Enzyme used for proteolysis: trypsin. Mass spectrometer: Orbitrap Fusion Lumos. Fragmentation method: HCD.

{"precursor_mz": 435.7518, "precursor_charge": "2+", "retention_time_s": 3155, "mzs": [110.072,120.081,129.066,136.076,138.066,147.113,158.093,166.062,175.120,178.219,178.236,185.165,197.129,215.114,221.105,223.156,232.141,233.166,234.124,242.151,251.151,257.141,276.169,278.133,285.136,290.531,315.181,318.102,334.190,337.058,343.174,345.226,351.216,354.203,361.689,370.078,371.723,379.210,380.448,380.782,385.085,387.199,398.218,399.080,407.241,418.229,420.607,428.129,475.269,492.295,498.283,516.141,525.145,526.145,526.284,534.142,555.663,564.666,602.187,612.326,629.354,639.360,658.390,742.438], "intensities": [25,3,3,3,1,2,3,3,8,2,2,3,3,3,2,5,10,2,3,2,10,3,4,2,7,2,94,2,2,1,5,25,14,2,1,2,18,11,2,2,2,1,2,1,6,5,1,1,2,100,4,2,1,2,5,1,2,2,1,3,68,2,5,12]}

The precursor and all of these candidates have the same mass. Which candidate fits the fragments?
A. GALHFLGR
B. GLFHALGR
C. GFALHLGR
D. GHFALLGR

Chosen: A (GALHFLGR). The number of matched b and y ions is 14 for A, 6 for B, 6 for C and 6 for D.

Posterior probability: 99%
Labelled peaks: 110.072: imm H | 120.081: imm F | 129.066: b2 | 158.093: y1-17 | 175.120: y1 | 215.114: y2-17 | 223.156: internal-LH-28 | 232.141: y2 | 242.151: b3 | 251.151: internal-LH | 257.141: internal-HF-28 | 285.136: internal-HF | 315.181: y5^2+ | 345.226: y3 | 351.216: a4 | 371.723: y6^2+ | 379.210: b4 | 398.218: internal-LHF | 407.241: y7^2+ | 475.269: y4-17 | 492.295: y4 | 498.283: a5 | 526.284: b5 | 612.326: y5-17 | 629.354: y5 | 639.360: b6 | 742.438: y6